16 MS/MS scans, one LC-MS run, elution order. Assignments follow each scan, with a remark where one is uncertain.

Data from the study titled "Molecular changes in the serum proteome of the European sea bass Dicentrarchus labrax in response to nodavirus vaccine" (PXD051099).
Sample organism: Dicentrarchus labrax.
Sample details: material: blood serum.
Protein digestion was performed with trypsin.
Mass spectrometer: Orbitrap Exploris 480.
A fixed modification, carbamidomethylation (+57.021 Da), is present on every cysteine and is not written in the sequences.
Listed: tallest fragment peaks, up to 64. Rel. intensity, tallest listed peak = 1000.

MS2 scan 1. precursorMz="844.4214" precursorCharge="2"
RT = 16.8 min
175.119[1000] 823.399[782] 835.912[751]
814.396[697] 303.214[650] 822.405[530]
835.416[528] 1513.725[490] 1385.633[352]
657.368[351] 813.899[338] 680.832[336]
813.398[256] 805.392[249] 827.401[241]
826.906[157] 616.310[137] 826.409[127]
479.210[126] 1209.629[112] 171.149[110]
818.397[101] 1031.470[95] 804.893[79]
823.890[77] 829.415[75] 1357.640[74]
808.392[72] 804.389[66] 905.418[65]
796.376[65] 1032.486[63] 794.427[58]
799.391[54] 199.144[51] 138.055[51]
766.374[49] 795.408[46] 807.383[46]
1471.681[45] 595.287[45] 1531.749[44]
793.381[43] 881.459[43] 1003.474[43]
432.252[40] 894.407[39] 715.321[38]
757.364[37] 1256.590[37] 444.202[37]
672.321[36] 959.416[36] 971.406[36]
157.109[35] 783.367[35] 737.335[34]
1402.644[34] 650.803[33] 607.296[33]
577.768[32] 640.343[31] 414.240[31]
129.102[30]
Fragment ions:
m/z 175.119: y1 +R
m/z 303.214: y2 +K
m/z 432.252: y3 +E
m/z 657.368: y5 +PQ
m/z 794.427: y6 +H
m/z 881.459: y7 +S
m/z 1209.629: y11
m/z 199.144: b2 +VV
m/z 479.210: b4 +E[Cation:Na]E
m/z 807.383: b8
m/z 894.407: b9 +S
m/z 1031.470: b10 +H
m/z 1256.590: b12 +PQ
m/z 1385.633: b13 +E
m/z 1513.725: b14 +K
m/z 757.364: b14(2+)
m/z 157.109: y1-H2O
m/z 414.240: y3-H2O
m/z 640.343: y5-NH3
m/z 1471.681: y13-H2O
m/z 171.149: a2
m/z 1003.474: a10
m/z 1357.640: a13
m/z 835.416: precursor-H2O(2+)
m/z 835.912: precursor-NH3(2+)
Assignment: VVEEGTGISHPQEKR with a sodium ion in place of a proton (+21.982 Da); the site is not settled
Est. probability: 0.90

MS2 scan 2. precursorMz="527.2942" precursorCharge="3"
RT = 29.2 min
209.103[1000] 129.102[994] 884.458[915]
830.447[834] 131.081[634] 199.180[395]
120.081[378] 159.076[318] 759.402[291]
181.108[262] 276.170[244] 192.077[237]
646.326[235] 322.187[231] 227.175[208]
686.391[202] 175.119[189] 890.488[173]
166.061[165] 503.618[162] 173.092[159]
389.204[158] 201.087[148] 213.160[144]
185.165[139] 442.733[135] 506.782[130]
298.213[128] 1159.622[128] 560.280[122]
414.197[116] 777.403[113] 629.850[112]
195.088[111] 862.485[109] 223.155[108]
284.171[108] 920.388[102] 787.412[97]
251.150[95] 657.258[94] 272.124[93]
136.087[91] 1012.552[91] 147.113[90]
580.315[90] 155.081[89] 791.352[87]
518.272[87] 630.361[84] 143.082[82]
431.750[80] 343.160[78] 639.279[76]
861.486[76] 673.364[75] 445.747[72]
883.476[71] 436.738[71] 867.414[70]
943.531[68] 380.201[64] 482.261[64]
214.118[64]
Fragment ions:
m/z 175.119: y1 +R
m/z 560.280: y4 +QQQ[Deamidated]
m/z 673.364: y5 +L
m/z 787.412: y6 +N
m/z 884.458: y7 +P
m/z 442.733: y7(2+)
m/z 1012.552: y8 +K
m/z 506.782: y8(2+)
m/z 1159.622: y9 +F
m/z 580.315: y9(2+)
m/z 629.850: y10(2+) +V
m/z 686.391: y11(2+) +I
m/z 503.618: y12(3+) +H
m/z 209.103: b2 +AH
m/z 322.187: b3 +I
m/z 890.488: b8-NH3
m/z 445.747: b8-NH3(2+)
m/z 181.108: a2
m/z 120.081: F immonium
Assignment: AHIVFKPNLQQQ[Deamidated]R
Est. probability: 0.40
Other contenders: AHIVFKPNLQQ[Deamidated]QR (0.30); AHIVFKPNLQ[Deamidated]QQR (0.30)
The site of the modification is ambiguous.
Organism: Dicentrarchus labrax

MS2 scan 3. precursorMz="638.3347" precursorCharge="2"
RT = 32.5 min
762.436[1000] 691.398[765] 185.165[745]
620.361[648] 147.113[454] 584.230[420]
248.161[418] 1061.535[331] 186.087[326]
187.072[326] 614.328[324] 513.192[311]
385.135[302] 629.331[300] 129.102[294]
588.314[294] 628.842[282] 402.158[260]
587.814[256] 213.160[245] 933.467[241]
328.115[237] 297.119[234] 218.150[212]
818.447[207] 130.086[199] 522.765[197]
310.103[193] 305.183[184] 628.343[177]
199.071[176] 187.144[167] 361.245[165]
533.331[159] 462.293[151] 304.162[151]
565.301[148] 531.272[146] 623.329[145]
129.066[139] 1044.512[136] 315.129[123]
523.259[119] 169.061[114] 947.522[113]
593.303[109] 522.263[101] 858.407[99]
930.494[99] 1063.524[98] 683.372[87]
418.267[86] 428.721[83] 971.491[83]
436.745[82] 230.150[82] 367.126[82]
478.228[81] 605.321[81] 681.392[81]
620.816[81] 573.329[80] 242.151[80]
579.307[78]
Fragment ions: no assignments
Assignment: unassigned

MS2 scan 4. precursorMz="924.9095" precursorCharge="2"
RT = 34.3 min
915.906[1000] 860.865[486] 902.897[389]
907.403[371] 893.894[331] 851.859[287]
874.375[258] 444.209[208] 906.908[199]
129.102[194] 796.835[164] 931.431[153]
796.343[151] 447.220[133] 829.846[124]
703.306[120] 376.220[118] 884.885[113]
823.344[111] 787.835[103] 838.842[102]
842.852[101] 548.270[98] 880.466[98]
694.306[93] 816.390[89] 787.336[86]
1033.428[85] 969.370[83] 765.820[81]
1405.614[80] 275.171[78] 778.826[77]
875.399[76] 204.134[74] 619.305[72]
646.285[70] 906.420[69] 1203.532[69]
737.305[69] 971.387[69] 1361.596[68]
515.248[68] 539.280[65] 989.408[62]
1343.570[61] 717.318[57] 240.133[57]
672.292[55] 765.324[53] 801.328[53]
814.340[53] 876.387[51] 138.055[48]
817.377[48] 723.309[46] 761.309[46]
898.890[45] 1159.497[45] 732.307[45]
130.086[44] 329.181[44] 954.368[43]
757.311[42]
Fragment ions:
m/z 204.134: y2 +GK
m/z 275.171: y3 +A
m/z 376.220: y4 +T
m/z 539.280: y5 +Y
m/z 880.466: y9
m/z 1033.428: y10 +D[Cation:Ca]
m/z 1203.532: y12 +AV
m/z 1405.614: y14 +AM
m/z 703.306: y14(2+)
m/z 796.343: y16(2+) +AD
m/z 860.865: y17(2+) +E
m/z 329.181: b3 +KEA
m/z 444.209: b4 +D
m/z 515.248: b5 +A
m/z 646.285: b6 +M
m/z 717.318: b7 +A
m/z 816.390: b8 +V
m/z 969.370: b9 +D[Cation:Ca]
m/z 737.305: b14(2+)
m/z 787.835: b15(2+) +T
m/z 823.344: b16(2+) +A
m/z 851.859: b17(2+) +G
m/z 129.102: y1-H2O
m/z 130.086: y1-NH3
m/z 694.306: y14-H2O(2+)
m/z 787.336: y16-H2O(2+)
m/z 240.133: b2-H2O
m/z 778.826: b15-H2O(2+)
m/z 814.340: b16-H2O(2+)
m/z 842.852: b17-H2O(2+)
m/z 915.906: precursor-H2O(2+)
Assignment: KEADAMAVDGGQVYTAGK, carrying a calcium ion in place of two protons (+37.947 Da) at an undetermined site
Est. probability: 0.90

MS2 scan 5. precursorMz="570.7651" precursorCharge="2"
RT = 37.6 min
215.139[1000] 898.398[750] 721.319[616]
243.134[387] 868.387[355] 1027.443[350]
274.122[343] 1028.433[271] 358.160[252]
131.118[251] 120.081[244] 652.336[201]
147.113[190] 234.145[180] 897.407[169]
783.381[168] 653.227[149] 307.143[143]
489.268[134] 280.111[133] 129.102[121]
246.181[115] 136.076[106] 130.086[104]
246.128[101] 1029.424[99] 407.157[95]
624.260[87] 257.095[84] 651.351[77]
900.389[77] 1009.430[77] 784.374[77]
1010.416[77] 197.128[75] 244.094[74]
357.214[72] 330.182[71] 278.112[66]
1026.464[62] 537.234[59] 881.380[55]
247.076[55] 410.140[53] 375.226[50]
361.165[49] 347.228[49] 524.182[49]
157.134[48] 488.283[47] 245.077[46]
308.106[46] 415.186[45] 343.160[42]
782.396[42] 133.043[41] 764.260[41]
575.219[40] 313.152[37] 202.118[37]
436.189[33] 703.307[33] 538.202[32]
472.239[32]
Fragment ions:
m/z 147.113: y1 +K
m/z 246.181: y2 +V
m/z 375.226: y3 +Q[Deamidated]
m/z 489.268: y4 +N
m/z 652.336: y5 +Y
m/z 783.381: y6 +M
m/z 898.398: y7 +D
m/z 1027.443: y8 +E
m/z 243.134: b2 +LE
m/z 358.160: b3 +D
m/z 129.102: y1-H2O
m/z 130.086: y1-NH3
m/z 357.214: y3-H2O
m/z 472.239: y4-NH3
m/z 881.380: y7-NH3
m/z 1009.430: y8-H2O
m/z 1010.416: y8-NH3
m/z 215.139: a2
m/z 244.094: int. NQ[Deamidated]
m/z 245.077: int. ED
m/z 247.076: int. DM
m/z 278.112: int. YN
m/z 343.160: int. NQ[Deamidated]V
m/z 407.157: int. YNQ[Deamidated]
m/z 410.140: int. DMY
m/z 524.182: int. DMYN
m/z 136.076: Y immonium
Assignment: LEDMYNQ[Deamidated]VK
Est. probability: 0.90
Other contenders: LEDMYN[Deamidated]QVK (0.10)
The site of the modification is ambiguous.
Monoisotopic mass: 1139.5169 Da; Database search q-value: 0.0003; Organism: Dicentrarchus labrax

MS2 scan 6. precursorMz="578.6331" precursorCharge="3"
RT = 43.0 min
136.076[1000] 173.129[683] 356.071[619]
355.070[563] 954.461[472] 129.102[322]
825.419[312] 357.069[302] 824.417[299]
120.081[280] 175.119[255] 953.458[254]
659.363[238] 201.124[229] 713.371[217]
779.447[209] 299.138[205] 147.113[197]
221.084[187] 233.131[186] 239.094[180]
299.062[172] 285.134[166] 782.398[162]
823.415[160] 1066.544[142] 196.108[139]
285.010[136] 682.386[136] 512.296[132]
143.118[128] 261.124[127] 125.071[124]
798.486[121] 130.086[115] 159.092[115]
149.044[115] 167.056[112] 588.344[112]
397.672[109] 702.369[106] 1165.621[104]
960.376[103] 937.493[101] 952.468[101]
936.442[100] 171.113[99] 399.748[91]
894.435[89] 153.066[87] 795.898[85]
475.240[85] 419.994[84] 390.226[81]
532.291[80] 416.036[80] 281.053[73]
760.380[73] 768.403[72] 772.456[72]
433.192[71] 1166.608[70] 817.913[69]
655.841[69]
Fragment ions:
m/z 175.119: y1 +R
m/z 588.344: y5
m/z 798.486: y7 +PL
m/z 399.748: y7(2+)
m/z 782.398: y15(2+)
m/z 817.913: y16(2+) +A
m/z 171.113: b2 +VA
m/z 143.118: a2
Assignment: VATGLGQEAAPLVDKAR with a calcium ion in place of two protons (+37.947 Da); the site is not settled
Est. probability: 0.40

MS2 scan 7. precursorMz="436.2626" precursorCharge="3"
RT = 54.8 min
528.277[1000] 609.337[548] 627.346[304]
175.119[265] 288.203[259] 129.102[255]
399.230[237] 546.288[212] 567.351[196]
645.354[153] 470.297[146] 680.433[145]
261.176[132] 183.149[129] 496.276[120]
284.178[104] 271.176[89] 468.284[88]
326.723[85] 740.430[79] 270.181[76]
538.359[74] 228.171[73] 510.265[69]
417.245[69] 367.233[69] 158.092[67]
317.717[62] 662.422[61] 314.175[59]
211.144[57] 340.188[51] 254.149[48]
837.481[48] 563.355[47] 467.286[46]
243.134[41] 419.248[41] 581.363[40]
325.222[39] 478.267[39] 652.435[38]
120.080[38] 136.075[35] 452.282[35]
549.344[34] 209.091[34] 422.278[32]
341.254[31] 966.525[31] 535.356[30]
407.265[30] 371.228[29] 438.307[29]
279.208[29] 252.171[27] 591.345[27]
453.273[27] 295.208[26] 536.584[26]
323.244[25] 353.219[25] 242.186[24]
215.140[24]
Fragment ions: no assignments
Assignment: no reliable match

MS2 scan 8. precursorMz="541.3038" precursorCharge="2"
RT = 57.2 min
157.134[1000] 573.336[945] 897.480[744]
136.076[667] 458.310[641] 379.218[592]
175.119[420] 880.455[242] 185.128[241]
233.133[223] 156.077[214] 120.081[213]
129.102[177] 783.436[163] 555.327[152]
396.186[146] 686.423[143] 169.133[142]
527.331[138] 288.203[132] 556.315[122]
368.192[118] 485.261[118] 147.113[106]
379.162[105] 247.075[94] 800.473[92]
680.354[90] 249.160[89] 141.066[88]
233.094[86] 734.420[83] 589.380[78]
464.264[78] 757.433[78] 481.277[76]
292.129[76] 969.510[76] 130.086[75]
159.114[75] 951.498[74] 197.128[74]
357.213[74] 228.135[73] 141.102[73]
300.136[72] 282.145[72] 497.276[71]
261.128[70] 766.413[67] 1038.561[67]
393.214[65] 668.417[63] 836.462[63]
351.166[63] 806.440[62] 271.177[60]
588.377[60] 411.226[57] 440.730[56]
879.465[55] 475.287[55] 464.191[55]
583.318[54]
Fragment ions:
m/z 175.119: y1 +R
m/z 288.203: y2 +L
m/z 458.310: y4 +GL
m/z 573.336: y5 +D
m/z 686.423: y6 +L
m/z 783.436: y7 +N[Ammonia-loss]
m/z 897.480: y8 +N
m/z 185.128: b2 +AL
m/z 396.186: b4 +NN[Ammonia-loss]
m/z 555.327: y5-H2O
m/z 556.315: y5-NH3
m/z 766.413: y7-NH3
m/z 879.465: y8-H2O
m/z 880.455: y8-NH3
m/z 440.730: y8-NH3(2+)
m/z 497.276: y9-NH3(2+)
m/z 282.145: b3-NH3
m/z 379.162: b4-NH3
m/z 157.134: a2
m/z 271.177: a3
m/z 368.192: a4
m/z 228.135: int. LN
Assignment: ALNN[Ammonia-loss]LDGLLR
Est. probability: 0.60
Other contenders: ALN[Ammonia-loss]NLDGLLR (0.15)
The site of the modification is ambiguous.

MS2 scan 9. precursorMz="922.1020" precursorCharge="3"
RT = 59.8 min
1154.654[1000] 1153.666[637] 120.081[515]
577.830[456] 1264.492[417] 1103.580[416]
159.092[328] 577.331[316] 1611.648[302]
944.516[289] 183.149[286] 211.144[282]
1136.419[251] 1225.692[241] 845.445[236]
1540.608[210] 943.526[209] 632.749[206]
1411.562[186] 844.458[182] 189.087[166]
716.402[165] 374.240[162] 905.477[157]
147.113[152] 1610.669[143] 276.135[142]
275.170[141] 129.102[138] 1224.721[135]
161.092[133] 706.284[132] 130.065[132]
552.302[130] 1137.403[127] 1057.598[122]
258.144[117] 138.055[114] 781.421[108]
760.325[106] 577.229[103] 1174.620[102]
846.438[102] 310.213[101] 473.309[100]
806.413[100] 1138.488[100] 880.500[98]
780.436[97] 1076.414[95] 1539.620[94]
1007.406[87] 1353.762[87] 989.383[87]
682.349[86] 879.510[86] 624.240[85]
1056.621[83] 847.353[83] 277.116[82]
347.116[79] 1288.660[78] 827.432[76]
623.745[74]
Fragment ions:
m/z 147.113: y1 +K
m/z 275.170: y2 +Q
m/z 374.240: y3 +V
m/z 473.309: y4 +V
m/z 716.402: y6 +NE
m/z 845.445: y7 +Q[Deamidated]
m/z 944.516: y8 +V
m/z 1057.598: y9 +L
m/z 1154.654: y10 +P
m/z 577.830: y10(2+)
m/z 1225.692: y11 +A
m/z 1353.762: y12 +Q
m/z 189.087: b2 +TS
m/z 760.325: b7
m/z 847.353: b8 +S
m/z 1007.406: b9 +C
m/z 1136.419: b10 +E
m/z 1264.492: b11 +Q
m/z 632.749: b11(2+)
m/z 1411.562: b12 +F
m/z 706.284: b12(2+)
m/z 1539.620: b13 +Q
m/z 1610.669: b14 +A
m/z 129.102: y1-H2O
m/z 258.144: y2-NH3
m/z 827.432: y7-H2O
m/z 806.413: y14-NH3(2+)
m/z 989.383: b9-H2O
m/z 623.745: b11-H2O(2+)
m/z 624.240: b11-NH3(2+)
m/z 161.092: a2
m/z 183.149: int. PL-CO
m/z 211.144: int. PL
m/z 276.135: int. QF
m/z 310.213: int. PLV
m/z 120.081: F immonium
Assignment: TSSEAFHSCEQFQAPLVQ[Deamidated]NEVVQK
Est. probability: 0.70
Other contenders: TSSEAFHSCEQFQ[Deamidated]APLVQNEVVQK (0.10)
The site of the modification is ambiguous.

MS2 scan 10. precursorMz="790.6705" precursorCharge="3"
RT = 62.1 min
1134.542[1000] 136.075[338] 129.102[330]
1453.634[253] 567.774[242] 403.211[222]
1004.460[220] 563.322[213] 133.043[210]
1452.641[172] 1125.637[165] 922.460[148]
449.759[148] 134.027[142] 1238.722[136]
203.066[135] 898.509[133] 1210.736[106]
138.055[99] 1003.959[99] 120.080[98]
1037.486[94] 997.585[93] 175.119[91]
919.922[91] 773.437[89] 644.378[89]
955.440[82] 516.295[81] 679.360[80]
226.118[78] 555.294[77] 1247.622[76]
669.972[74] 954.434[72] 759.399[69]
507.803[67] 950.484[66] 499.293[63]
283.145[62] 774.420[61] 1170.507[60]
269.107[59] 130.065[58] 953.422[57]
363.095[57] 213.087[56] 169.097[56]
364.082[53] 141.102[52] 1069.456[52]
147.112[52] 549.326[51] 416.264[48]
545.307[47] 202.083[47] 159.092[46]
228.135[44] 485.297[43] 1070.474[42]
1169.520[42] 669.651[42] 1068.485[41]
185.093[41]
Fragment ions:
m/z 175.119: y1 +R
m/z 403.211: y3 +PM
m/z 516.295: y4 +L
m/z 679.360: y5 +Y
m/z 953.422: y7 +CN
m/z 1169.520: y9 +TD
m/z 1452.641: y11 +PW
m/z 1004.460: y17(2+)
m/z 669.972: y17(3+)
m/z 203.066: b2 +SD
m/z 363.095: b3 +C
m/z 226.118: int. PAG
m/z 133.043: C(cam) immonium
m/z 136.075: Y immonium
m/z 159.092: W immonium
m/z 1453.634: y11+i
Assignment: SDCPAGSN[Deamidated]KPWTDCNYLPMR
Est. probability: 0.15
Other contenders: SDCPAGSNKPWTDCNYLPMR via the M+1 peak (0.15); SDCPAGSNKPWTDCN[Deamidated]YLPMR (0.05)

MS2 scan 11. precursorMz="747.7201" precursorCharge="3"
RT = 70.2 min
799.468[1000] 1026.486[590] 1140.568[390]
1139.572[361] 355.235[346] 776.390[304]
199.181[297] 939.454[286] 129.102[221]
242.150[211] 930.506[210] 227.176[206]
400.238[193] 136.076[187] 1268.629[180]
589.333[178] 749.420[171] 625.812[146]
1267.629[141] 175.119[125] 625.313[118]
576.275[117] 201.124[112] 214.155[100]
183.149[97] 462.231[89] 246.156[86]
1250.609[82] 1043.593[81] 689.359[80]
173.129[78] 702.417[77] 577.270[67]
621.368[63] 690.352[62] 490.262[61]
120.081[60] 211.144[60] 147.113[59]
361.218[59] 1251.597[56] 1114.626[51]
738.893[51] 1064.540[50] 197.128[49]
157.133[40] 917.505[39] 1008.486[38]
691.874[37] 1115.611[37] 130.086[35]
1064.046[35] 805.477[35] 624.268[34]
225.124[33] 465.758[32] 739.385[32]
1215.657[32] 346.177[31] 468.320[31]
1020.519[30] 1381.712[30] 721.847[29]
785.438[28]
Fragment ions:
m/z 175.119: y1 +R
m/z 361.218: y3 +SV
m/z 490.262: y4 +E
m/z 589.333: y5 +V
m/z 702.417: y6 +I
m/z 799.468: y7 +P
m/z 400.238: y7(2+)
m/z 930.506: y8 +M
m/z 465.758: y8(2+)
m/z 1043.593: y9 +L
m/z 1114.626: y10 +A
m/z 1064.540: y19(2+)
m/z 201.124: b2 +IS
m/z 1026.486: b9
m/z 721.847: b13(2+)
m/z 173.129: a2
Assignment: ISTNVEETKTALMPIVESVR, carrying an aluminium ion in place of three protons (+23.958 Da) at an undetermined site
Est. probability: 0.90
Organism: Dicentrarchus labrax

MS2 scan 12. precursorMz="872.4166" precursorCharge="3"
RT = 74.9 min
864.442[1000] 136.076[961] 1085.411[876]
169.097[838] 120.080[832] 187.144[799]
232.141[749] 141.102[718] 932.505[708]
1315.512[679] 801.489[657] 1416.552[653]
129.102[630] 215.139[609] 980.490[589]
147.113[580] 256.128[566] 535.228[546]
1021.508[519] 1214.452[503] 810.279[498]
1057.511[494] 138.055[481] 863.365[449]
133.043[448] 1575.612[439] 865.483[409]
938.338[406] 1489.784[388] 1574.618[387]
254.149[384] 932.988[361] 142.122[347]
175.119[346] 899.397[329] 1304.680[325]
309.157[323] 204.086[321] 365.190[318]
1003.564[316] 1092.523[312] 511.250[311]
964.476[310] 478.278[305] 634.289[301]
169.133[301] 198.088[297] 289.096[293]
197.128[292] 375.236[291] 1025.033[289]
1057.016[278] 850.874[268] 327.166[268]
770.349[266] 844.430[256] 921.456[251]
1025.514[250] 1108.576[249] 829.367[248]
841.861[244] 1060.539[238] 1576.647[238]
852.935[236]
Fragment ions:
m/z 147.113: y1 +K
m/z 980.490: y9
m/z 1108.576: y10 +K
m/z 964.476: y18(2+)
m/z 1021.508: y19(2+) +N
m/z 1057.016: y20(2+) +A
m/z 1092.523: y21(2+) +A
m/z 215.139: b2 +IT
m/z 129.102: y1-H2O
m/z 1060.539: y21-CH4SO(2+)
m/z 197.128: b2-H2O
m/z 254.149: b3-H2O
m/z 187.144: a2
m/z 289.096: int. GCA
m/z 120.080: F immonium
m/z 133.043: C(cam) immonium
m/z 1057.511: y20(2+)+i
Assignment: ITGCAANSGM[Oxidation]NIAVMKN[Deamidated]GVNMFAVK
Est. probability: 0.45
Other contenders: ITGCAANSGMNIAVM[Oxidation]KNGVN[Deamidated]MFAVK (0.25); ITGCAANSGM[Oxidation]NIAVMKNGVN[Deamidated]MFAVK (0.20)
The site of the modification is ambiguous.
Organism: Dicentrarchus labrax

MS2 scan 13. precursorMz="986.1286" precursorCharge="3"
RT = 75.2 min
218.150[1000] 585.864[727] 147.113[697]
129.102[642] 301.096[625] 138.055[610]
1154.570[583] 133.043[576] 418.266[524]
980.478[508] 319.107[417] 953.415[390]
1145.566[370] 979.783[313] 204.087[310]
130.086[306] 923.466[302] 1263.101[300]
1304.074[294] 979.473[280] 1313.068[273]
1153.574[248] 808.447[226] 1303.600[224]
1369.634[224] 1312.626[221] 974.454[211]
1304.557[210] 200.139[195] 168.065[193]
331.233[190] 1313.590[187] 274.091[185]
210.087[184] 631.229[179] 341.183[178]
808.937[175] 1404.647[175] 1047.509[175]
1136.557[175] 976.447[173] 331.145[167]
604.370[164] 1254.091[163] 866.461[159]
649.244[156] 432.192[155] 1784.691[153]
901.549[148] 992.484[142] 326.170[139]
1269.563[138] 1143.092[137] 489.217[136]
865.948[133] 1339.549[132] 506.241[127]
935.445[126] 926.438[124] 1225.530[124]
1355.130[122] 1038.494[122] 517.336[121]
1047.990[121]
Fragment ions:
m/z 147.113: y1 +K
m/z 218.150: y2 +A
m/z 331.233: y3 +I
m/z 418.266: y4 +S
m/z 517.336: y5 +V
m/z 604.370: y6 +S
m/z 901.549: y9 +SPL
m/z 585.864: y11(2+) +LR
m/z 808.447: y15(2+)
m/z 865.948: y16(2+) +D
m/z 923.466: y17(2+) +D
m/z 1154.570: y21(2+)
m/z 1263.101: y23(2+) +GC
m/z 319.107: b3 +ASC
m/z 432.192: b4 +L
m/z 489.217: b5 +G
m/z 649.244: b6 +C
m/z 1313.590: b24(2+)
m/z 129.102: y1-H2O
m/z 130.086: y1-NH3
m/z 200.139: y2-H2O
m/z 1047.509: y19-H2O(2+)
m/z 1047.990: y19-NH3(2+)
m/z 1145.566: y21-H2O(2+)
m/z 1254.091: y23-H2O(2+)
m/z 301.096: b3-H2O
m/z 631.229: b6-H2O
m/z 1304.557: b24-H2O(2+)
m/z 331.145: int. CLG
m/z 133.043: C(cam) immonium
Assignment: ASCLGCPVEIDDNSEDLRSPLSVSIAK with an aluminium ion in place of three protons (+23.958 Da) (unlocalised)
Est. probability: 0.90
Organism: Dicentrarchus labrax

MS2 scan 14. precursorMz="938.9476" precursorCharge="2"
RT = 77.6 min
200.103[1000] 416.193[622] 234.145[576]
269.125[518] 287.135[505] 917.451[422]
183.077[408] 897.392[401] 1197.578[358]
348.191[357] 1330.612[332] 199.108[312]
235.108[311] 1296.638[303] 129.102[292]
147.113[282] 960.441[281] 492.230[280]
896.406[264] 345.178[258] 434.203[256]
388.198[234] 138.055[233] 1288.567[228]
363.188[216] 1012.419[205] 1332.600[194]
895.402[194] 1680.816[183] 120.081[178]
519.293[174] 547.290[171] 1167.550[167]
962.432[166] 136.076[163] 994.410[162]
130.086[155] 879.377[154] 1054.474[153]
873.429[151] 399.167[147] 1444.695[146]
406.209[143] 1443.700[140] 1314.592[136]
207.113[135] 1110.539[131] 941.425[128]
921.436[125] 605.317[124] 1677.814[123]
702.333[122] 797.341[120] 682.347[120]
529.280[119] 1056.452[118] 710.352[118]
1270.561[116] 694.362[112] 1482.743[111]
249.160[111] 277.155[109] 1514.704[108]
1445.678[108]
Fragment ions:
m/z 147.113: y1 +K
m/z 234.145: y2 +S
m/z 363.188: y3 +E
m/z 492.230: y4 +E
m/z 605.317: y5 +I
m/z 917.451: y8 +PTN
m/z 1054.474: y9 +D[Cation:Na]
m/z 1167.550: y10 +I
m/z 1330.612: y11 +Y
m/z 1443.700: y12 +I
m/z 200.103: b2 +AQ
m/z 287.135: b3 +S
m/z 434.203: b4 +F
m/z 547.290: b5 +I
m/z 710.352: b6 +Y
m/z 960.441: b8 +ID[Cation:Na]
m/z 1514.704: b13
m/z 129.102: y1-H2O
m/z 130.086: y1-NH3
m/z 345.178: y3-H2O
m/z 702.333: y6-NH3
m/z 183.077: b2-NH3
m/z 269.125: b3-H2O
m/z 416.193: b4-H2O
m/z 529.280: b5-H2O
m/z 406.209: a4
m/z 519.293: a5
m/z 199.108: int. PT
m/z 207.113: int. SF-CO
m/z 235.108: int. SF
m/z 249.160: int. IY-CO
m/z 277.155: int. IY
m/z 348.191: int. SFI
m/z 120.081: F immonium
m/z 136.076: Y immonium
m/z 1444.695: y12+i
Assignment: AQSFIYIDPTNIEESK + a sodium ion in place of a proton (+21.982 Da) (site open)
Est. probability: 0.90

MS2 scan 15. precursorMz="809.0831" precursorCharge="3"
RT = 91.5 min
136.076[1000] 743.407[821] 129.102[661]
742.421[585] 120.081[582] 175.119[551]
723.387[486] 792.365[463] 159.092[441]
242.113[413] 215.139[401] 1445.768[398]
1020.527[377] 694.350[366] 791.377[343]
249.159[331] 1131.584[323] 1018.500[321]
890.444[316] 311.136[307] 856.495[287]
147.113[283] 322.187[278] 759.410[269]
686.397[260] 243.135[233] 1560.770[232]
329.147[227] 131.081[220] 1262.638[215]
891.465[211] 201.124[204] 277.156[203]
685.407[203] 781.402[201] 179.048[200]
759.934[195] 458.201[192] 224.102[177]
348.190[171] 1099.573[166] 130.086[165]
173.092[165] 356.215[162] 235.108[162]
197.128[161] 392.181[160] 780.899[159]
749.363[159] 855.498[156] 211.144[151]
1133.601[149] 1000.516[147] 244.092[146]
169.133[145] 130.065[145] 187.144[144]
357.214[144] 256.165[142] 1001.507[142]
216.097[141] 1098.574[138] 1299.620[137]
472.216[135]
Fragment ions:
m/z 147.113: y1 +K
m/z 1020.527: y8
m/z 1133.601: y9 +I
m/z 1445.768: y12 +PTN
m/z 723.387: y12(2+)
m/z 1560.770: y13 +D
m/z 780.899: y13(2+)
m/z 242.113: b2 +[Acetyl]-AQ
m/z 329.147: b3 +S
m/z 129.102: y1-H2O
m/z 130.086: y1-NH3
m/z 224.102: b2-H2O
m/z 311.136: b3-H2O
m/z 458.201: b4-H2O
m/z 348.190: int. SFI
m/z 392.181: int. YID
m/z 120.081: F immonium
m/z 136.076: Y immonium
m/z 159.092: W immonium
m/z 781.402: y13(2+)+i
Assignment: [Acetyl]-AQSFIYIDPTNIEESKTWLK
Est. probability: 0.35

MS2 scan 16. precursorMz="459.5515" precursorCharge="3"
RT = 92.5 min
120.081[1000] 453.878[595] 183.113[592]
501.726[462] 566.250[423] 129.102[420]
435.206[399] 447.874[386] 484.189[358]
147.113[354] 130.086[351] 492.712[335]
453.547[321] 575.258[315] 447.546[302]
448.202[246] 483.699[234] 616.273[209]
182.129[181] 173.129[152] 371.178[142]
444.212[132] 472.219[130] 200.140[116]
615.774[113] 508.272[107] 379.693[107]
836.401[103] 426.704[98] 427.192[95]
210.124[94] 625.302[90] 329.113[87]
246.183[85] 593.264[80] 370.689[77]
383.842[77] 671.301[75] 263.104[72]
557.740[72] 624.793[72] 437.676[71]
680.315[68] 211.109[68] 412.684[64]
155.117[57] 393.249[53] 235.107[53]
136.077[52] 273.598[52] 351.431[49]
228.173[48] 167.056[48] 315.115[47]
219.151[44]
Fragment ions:
m/z 147.113: y1 +K
m/z 246.183: y2 +V
m/z 393.249: y3 +F
m/z 508.272: y4 +D
m/z 444.212: y7(2+) +E[Cation:Ca]LV
m/z 501.726: y8(2+) +D
m/z 575.258: y9(2+) +F
m/z 383.842: y9(3+)
m/z 624.793: y10(2+) +V
m/z 129.102: y1-H2O
m/z 130.086: y1-NH3
m/z 228.173: y2-H2O
m/z 435.206: y7-H2O(2+)
m/z 566.250: y9-H2O(2+)
m/z 210.124: b2-H2O
m/z 211.109: b2-NH3
m/z 472.219: b4-H2O
m/z 200.140: a2
m/z 453.547: precursor-H2O(3+)
m/z 453.878: precursor-NH3(3+)
m/z 235.107: int. FD-CO
m/z 263.104: int. FD
m/z 120.081: F immonium
Assignment: QVFDELVDFVK plus a calcium ion in place of two protons (+37.947 Da), site not determined
Est. probability: 0.90
Organism: Dicentrarchus labrax